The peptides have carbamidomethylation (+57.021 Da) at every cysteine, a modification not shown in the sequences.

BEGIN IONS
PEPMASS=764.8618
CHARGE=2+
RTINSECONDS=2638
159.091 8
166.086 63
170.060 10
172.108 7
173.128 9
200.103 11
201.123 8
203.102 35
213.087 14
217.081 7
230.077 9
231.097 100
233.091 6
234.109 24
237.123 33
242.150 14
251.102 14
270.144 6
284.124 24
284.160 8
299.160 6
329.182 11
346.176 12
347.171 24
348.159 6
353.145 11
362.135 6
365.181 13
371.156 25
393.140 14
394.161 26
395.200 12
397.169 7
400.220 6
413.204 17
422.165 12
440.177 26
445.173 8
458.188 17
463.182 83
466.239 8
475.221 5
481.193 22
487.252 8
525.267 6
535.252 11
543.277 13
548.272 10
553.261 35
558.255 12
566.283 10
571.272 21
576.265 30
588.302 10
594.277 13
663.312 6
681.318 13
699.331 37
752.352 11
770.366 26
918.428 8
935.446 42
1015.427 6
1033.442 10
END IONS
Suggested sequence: TEYSIPDASSIQAF
Match confidence: 99%
Modifications: none
Elemental formula: C68H101N15O25
Calculated mass: 1527.7093 Da
Error: -0.2 ppm
Explained intensity: 65%
Bonds covered: 7 of 13
Cleavage: one end was not made by the enzyme
Fragment assignments: [(231.10, "b2"), (463.18, "b4-H2O"), (166.09, "y1"), (935.45, "y9"), (203.10, "a2"), (237.12, "y2"), (576.27, "b5-H2O"), (394.16, "b3"), (371.16, "int. PDAS"), (284.12, "int. PDA"), (347.17, "y3-H2O"), (481.19, "b4"), (571.27, "int. PDASSI"), (413.20, "int. SIPD"), (458.19, "int. PDASS"), (251.10, "int. YS"), (242.15, "int. IQ"), (213.09, "b2-H2O"), (594.28, "b5"), (365.18, "y3"), (329.18, "int. SIQ"), (200.10, "int. QA"), (1033.44, "b10-H2O"), (548.27, "y5-NH3"), (566.28, "a5"), (173.13, "int. SI-CO"), (918.43, "y9-NH3"), (201.12, "int. SI"), (172.11, "int. QA-CO"), (348.16, "y3-NH3"), (233.09, "int. YS-H2O"), (400.22, "int. SIQA")]

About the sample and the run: This sample is of Nicotiana benthamiana origin. Conditions of this sample: material: leaf; treatment: biotin labelling; time: 30 min; extract: streptavidin enrichment of biotinylated proteins. Peptides were produced with trypsin as the protease. Spectra were recorded on Q Exactive using HCD fragmentation.